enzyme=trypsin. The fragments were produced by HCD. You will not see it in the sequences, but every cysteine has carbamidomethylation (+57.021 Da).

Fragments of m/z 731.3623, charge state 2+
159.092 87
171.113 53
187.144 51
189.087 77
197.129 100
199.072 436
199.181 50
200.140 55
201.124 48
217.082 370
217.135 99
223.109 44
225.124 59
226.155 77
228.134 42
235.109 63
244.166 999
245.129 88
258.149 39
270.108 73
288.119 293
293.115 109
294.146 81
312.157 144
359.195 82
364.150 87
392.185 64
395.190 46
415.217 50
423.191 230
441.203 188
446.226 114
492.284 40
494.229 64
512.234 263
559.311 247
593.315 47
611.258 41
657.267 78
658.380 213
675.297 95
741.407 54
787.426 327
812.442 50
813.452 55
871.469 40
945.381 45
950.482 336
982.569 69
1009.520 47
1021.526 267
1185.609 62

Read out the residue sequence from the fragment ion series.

From precursor m/z 731.3623 and charge 2+, the neutral mass comes to 1460.710 Da.

y ladder as read from the C-terminus, with water plus a proton (19.018) as the base:
y2 244.166: +225.148 = a mass that would fit K + P
y3 359.195: +115.029 = D
y4 446.226: +87.031 = S
y5 559.311: +113.085 = L/I
y6 658.380: +99.069 = V
y7 787.426: +129.046 = E
y8 950.482: +163.056 = Y
y9 1021.526: +71.044 = A
Intact peptide (MH+) less the final y ion: 440.19 = an unresolved gap

Series: b; read from: N-terminus; start: a proton (1.007):
b 225.124: +224.117 = an unresolved gap
b 312.157: +87.033 = S
b 441.203: +129.046 = E
b 512.234: +71.031 = A
b 675.297: +163.063 = Y

From these steps alone: <gap 224.117>SEAYEVLSD<gap 225.148>. L is written for L/I.

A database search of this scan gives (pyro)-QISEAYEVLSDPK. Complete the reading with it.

- (pyro)-QI: calculated 224.116, observed 224.117
- PK: calculated 225.148, observed 225.148
The peptide's calculated mass is 1460.703 Da.

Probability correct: 0.99
Interpreted peaks: SE-CO internal (189.087), a2 (197.129), SE-H2O internal (199.072), IS internal (201.124), SE internal (217.082), b2 (225.124), y2-H2O (226.155), AY internal (235.109), y2 (244.166), SEA-H2O internal (270.108), SEA internal (288.119), YE internal (293.115), b3-H2O (294.146), b3 (312.157), y3 (359.195), EAY internal (364.150), YEV internal (392.185), b4-H2O (423.191), b4 (441.203), y4 (446.226), b5-H2O (494.229), b5 (512.234), y5 (559.311), y6 (658.380), b6 (675.297), y7 (787.426), y8 (950.482), y9 (1021.526)